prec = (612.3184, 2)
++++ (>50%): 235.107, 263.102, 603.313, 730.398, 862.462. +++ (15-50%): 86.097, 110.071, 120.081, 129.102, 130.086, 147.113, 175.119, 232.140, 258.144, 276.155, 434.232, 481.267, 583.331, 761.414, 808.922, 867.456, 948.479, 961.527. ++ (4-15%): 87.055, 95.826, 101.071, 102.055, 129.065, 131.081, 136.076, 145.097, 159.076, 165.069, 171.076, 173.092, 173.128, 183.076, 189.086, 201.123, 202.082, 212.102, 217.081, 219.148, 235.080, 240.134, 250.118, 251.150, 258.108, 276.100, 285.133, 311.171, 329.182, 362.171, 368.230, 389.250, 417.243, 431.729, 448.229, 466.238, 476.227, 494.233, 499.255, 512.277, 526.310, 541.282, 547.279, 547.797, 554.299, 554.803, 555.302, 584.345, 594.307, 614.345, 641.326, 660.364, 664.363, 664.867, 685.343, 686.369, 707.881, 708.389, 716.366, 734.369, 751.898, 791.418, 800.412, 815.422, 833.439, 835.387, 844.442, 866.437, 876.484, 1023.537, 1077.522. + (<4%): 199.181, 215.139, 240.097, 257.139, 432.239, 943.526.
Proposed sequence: DFVTTIRDEK
Estimated confidence: 0.99
Other possibilities: nothing close
PTMs: none
Formula: C53H86N14O19
Monoisotopic mass: 1222.6194 Da
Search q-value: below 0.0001
Measured neutral mass: 1222.622 Da
Ions assigned: a2 235.107; y7 862.462; b2 263.102; precursor-H2O²⁺ 603.313; y1-H2O 129.102; immonium L/I 86.097; y8 961.527; y6 761.414; y1 147.113; immonium F 120.081; y2 276.155; b8 948.479; y2-H2O 258.144; y8²⁺ 481.267; y1-NH3 130.086; y5 660.364; b3 362.171; internal-VT 201.123; b7 833.439; y7²⁺ 431.729; y7-H2O 844.442; y4 547.279; internal-VT-CO 173.128; y9²⁺ isotope 555.302; b9 1077.522; y9²⁺ 554.803; immonium E 102.055; y8-H2O 943.526; internal-TI 215.139

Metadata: Source organism: Maribacter sp. MAR_2009_72. Sample details: strain: MAR_2009_72 (DSM 29384); material: cells; medium: HaHa_100V with 0.3 g/L casamino acids; treatment: galactose; dose: 2 g/L; time: harvest at OD600 0.25. Protein cleavage by trypsin. Instrument: Q Exactive HF, HCD.